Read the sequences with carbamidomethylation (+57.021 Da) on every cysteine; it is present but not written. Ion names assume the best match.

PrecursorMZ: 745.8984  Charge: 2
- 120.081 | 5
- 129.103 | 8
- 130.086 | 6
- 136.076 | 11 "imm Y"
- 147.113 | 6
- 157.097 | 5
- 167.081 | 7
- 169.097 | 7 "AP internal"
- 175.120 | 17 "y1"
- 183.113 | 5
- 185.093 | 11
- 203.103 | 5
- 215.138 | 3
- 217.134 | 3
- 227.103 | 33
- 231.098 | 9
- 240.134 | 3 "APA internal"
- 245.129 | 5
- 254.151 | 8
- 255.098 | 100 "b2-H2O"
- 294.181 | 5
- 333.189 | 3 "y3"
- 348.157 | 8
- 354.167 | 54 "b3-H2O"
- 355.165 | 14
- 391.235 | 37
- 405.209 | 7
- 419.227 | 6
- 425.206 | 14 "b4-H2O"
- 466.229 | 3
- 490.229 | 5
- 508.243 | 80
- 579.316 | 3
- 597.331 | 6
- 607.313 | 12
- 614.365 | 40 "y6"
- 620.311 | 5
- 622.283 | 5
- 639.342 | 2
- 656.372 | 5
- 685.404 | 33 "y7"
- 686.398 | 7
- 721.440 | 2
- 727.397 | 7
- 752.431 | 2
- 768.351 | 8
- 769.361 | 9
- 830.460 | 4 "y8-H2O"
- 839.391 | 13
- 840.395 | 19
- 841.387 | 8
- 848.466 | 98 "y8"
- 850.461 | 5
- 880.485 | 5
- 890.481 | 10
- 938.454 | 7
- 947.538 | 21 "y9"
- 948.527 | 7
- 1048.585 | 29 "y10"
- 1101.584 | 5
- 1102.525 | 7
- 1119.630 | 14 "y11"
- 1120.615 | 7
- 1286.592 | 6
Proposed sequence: (+42.01)-TEVATVYAPALSAR
Posterior probability: 0.99
Monoisotopic mass: 1489.7777 Da
Error: +3.1 ppm
Matched intensity: 50%
Bond coverage: 8 of 13
Taxon: Homo sapiens
Neutral mass: 1489.782 Da
Order taken from the database: T1-V3, P9-L11, S12-A13

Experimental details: Organism: Homo sapiens. Protein cleavage by trypsin. Which fragmentation method? HCD.